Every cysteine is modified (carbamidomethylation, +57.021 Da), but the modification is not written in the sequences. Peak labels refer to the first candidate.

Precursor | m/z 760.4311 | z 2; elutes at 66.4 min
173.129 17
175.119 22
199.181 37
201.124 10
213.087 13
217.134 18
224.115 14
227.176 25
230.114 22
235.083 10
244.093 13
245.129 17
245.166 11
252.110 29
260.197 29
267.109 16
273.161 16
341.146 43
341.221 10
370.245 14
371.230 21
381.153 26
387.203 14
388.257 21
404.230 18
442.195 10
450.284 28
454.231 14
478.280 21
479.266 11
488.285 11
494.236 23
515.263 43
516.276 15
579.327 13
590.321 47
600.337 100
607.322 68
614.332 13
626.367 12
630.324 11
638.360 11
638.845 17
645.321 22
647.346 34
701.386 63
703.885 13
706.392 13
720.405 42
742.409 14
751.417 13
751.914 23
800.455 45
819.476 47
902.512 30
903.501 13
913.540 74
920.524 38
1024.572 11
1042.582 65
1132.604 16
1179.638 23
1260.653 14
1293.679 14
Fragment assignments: 173.129 (internal VT-CO); 199.181 (a2); 201.124 (internal VT); 213.087 (internal PD); 224.115 (internal NH-CO); 227.176 (b2); 244.093 (internal DQ); 252.110 (internal NH); 260.197 (y2); 267.109 (internal HE); 341.146 (internal PDQ); 341.221 (b3); 370.245 (y3-H2O); 371.230 (y3-NH3); 381.153 (internal NHE); 388.257 (y3); 442.195 (internal TPDQ); 450.284 (a4); 454.231 (internal PDQL); 478.280 (b4); 479.266 (internal HELV); 494.236 (internal LNHE); 579.327 (a5); 590.321 (y10^2+); 600.337 (y5); 607.322 (b5); 647.346 (y11^2+); 701.386 (y6); 703.885 (y12^2+); 720.405 (b6); 751.914 (parent-NH3^2+); 800.455 (y7); 819.476 (b7); 902.512 (b8-H2O); 903.501 (b8-NH3); 913.540 (y8); 920.524 (b8); 1024.572 (y9-H2O); 1042.582 (y9); 1132.604 (b10); 1179.638 (y10); 1260.653 (b11); 1293.679 (y11)
Possible identities:
#1 ILNHELVTPDQLK | very high
Modifications: none | Chemical formula: C68H114N18O21 | Theoretical neutral mass: 1518.8406 Da | Share of listed intensity explained: 78% | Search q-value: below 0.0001 | From protein: Pyruvate dehydrogenase E1 component subunit alpha (l(b002), A5JTL8) | Residues: 327-339 | Organism: Bombyx mori | Measured neutral mass: 1518.848 Da | Order not fixed by the main ion series: P9-D10, L12-K13

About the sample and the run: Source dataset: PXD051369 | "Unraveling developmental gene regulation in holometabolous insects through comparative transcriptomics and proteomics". This one is from Bombyx mori. Recorded for this sample: material: whole animal; time: pupa, day 3 post-pupation; stage: pupa. Digestion protease: trypsin. Fragment spectra were generated by HCD and measured on Orbitrap Exploris 480.